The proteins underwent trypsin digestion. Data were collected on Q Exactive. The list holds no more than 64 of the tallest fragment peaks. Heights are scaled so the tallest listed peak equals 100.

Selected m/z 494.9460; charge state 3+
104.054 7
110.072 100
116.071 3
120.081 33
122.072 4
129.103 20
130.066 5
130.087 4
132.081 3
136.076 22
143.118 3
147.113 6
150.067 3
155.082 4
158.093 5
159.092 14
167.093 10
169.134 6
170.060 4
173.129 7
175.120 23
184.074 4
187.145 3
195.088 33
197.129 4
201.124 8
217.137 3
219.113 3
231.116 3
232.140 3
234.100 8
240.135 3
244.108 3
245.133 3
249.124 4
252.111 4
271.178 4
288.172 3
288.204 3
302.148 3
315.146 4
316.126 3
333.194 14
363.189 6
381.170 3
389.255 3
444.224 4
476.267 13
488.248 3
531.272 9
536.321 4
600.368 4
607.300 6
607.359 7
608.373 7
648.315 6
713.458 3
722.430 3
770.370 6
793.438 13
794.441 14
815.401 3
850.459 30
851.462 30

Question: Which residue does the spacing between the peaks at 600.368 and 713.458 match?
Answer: A gap of 113.090 fits leucine or isoleucine (L/I), residue mass 113.084.

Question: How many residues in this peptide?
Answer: 13 residues long.

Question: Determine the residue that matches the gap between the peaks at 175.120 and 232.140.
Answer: The distance between the peaks is 57.020, which fits the residue mass of glycine (G), 57.021.

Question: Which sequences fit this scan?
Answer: KVTVTALYMLMGR, very high

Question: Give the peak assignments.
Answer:
104.05 → imm. M
136.08 → imm. Y
158.09 → y1-NH3
175.12 → y1
232.14 → y2
476.27 → y4
600.37 → b6
607.30 → y5
713.46 → b7
770.37 → y6